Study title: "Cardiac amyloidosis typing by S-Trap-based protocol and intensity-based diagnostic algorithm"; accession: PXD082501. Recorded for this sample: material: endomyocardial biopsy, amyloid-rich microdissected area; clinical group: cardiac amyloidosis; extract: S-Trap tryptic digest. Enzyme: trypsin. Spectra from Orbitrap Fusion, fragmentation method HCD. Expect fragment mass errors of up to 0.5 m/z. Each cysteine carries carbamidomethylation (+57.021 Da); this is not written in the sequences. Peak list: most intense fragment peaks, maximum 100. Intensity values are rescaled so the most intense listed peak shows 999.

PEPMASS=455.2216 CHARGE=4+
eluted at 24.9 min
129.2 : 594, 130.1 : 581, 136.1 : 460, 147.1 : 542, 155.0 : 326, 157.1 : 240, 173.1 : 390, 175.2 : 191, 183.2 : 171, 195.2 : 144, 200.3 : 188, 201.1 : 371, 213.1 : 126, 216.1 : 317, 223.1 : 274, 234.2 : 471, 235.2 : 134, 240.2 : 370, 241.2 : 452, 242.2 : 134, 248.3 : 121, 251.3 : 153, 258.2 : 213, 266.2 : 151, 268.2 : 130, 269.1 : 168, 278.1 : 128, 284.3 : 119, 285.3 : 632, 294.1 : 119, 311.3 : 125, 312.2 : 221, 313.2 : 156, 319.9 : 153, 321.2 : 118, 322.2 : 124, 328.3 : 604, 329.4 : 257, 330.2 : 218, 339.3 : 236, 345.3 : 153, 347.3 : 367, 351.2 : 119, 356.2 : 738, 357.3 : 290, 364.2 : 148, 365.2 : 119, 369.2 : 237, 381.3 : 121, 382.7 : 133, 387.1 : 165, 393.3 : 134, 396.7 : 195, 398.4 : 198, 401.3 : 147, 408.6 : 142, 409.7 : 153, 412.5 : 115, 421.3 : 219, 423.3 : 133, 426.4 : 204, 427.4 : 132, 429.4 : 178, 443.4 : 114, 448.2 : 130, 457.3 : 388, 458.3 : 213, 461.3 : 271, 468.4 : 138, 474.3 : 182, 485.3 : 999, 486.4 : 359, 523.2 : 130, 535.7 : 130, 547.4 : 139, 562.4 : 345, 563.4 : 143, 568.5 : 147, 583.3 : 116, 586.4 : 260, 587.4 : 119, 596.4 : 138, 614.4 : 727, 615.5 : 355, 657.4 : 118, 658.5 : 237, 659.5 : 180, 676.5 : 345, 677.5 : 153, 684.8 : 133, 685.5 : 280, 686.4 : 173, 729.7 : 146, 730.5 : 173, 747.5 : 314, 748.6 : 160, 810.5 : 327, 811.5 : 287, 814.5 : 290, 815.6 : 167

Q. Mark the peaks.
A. y1 at 147.1; y2 at 234.2; y3 at 347.3; y4 at 461.3; y5 at 562.4; y6 at 676.5; y7 at 747.5; b2 at 285.3; b3 at 356.2; b4 at 485.3; b5 at 614.4; b6 at 685.5; b7 at 814.5; b5-H2O at 596.4; a3 at 328.3; a1 or y1-H2O at 129.2; y6-H2O or y12-H2O^2 at 658.5; b4 isotope at 486.4; y5 isotope at 563.4; b5 isotope at 615.5; y6 isotope at 677.5; y7 isotope at 748.6; b7 isotope at 815.6

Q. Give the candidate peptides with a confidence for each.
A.
  RQAEEAEEQANTNLSK: 99%

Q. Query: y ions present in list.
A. y1, y2, y3, y4, y5, y6 and y7.